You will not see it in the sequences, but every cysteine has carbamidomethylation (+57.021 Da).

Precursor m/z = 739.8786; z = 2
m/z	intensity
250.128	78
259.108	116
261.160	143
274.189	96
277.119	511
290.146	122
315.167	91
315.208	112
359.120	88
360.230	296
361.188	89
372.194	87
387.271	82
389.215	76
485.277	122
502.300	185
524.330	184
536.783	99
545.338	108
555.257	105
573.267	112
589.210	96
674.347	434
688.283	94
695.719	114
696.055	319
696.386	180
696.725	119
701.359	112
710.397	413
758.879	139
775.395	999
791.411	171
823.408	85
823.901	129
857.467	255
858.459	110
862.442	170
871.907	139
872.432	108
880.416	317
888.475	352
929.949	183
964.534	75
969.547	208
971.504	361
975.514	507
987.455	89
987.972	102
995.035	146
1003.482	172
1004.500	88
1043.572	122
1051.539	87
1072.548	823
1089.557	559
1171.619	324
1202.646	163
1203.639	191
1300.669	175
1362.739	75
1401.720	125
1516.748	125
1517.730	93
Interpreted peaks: y2+ at 290.146; y3+ at 389.215; y4+ at 502.300; y6+ at 674.347; y7+ at 775.395; y8+ at 888.475; y9+ at 975.514; y10+ at 1089.557; y11+ at 1202.646; b2+ at 277.119; b8+ at 862.442; y4-NH3+ at 485.277; b2-H2O+ at 259.108; b3-H2O+ at 372.194; b5-H2O+ at 573.267; FL internal at 261.160; LNS internal at 315.167; y11+ 13C at 1203.639
Peptide: EFLNSLTGDLVDR
ID confidence: 0.99
Molecular formula: C64H103N17O23; Error: +0.9 ppm; Matched intensity: 39%; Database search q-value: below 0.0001; Species: Myxococcus xanthus
Looks chimeric with: VLFVNEDTEVTNFGEHLVR/3 at m/z 740.04, with y2+ at 274.189; b3+ at 360.230; y3+ at 387.271; y4+ at 524.330; y6+ at 710.397; y7+ at 857.467; y8+ at 971.504; y9+ at 1072.548; y10+ at 1171.619; y11+ at 1300.669; y12+ at 1401.720; y13+ at 1516.748

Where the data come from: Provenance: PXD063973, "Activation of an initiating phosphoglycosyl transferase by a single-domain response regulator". The sample is from Myxococcus xanthus DK 1622. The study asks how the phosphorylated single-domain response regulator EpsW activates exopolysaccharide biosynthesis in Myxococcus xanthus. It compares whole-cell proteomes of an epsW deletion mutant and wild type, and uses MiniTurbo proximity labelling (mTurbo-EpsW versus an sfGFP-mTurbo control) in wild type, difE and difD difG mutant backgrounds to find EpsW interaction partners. The sample: strain: DK1622 background; material: cells. The proteins were cleaved with trypsin. The measurements used Orbitrap Exploris 480 as the mass spectrometer and HCD for fragmentation.